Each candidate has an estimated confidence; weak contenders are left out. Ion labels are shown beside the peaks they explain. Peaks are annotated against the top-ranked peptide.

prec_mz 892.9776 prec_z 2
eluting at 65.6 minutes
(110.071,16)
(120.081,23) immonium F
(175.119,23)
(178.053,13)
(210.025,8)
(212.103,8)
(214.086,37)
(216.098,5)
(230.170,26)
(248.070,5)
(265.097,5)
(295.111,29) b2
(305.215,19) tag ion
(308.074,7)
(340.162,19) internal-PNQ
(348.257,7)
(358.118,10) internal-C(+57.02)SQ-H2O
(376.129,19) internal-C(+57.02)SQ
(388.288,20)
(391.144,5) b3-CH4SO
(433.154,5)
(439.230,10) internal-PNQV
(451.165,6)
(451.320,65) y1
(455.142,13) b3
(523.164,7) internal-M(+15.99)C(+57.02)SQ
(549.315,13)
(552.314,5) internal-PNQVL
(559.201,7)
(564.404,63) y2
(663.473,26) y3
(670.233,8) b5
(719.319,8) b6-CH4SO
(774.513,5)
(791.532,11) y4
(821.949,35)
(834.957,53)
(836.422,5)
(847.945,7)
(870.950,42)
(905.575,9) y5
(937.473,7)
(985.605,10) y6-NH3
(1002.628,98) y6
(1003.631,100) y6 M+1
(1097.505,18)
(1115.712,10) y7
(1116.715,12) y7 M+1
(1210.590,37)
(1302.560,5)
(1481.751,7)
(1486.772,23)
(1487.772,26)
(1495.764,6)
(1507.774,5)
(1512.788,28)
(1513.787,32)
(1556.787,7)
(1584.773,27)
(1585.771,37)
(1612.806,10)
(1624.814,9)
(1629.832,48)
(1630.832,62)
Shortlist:
  FM(+15.99)C(+57.02)SQLPNQVLK(+304.21) (90%)
Chemical formula: C72[13C]7H130N18[15N]2O22S2
Theoretical neutral mass: 1783.9286 Da
Precursor error: +6.8 ppm
Intensity explained: 43%
From protein: EH domain-containing protein 4 (Ehd4, Q9EQP2)
Residues: 139-150
Species: Mus musculus
Measured neutral mass: 1783.941 Da

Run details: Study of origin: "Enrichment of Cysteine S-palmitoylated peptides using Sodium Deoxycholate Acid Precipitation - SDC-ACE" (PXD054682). Species listed for the study: Acyrthosiphon pisum and Mus musculus. Experimental condition: material: tissue membrane protein fraction (pooled TMT mix of six tissues); tmt channels: kidney, heart, brain, liver, brown adipose tissue, white adipose tissue (2 replicates each), tissue mixture; extract: SDC-ACE enriched de-palmitoylated peptides; method: TMTpro labelling, high pH RP fractionation, Orbitrap Exploris 480, HCD; fraction: high pH fraction 04. Cleaved with trypsin. Ion dissociation was performed by HCD.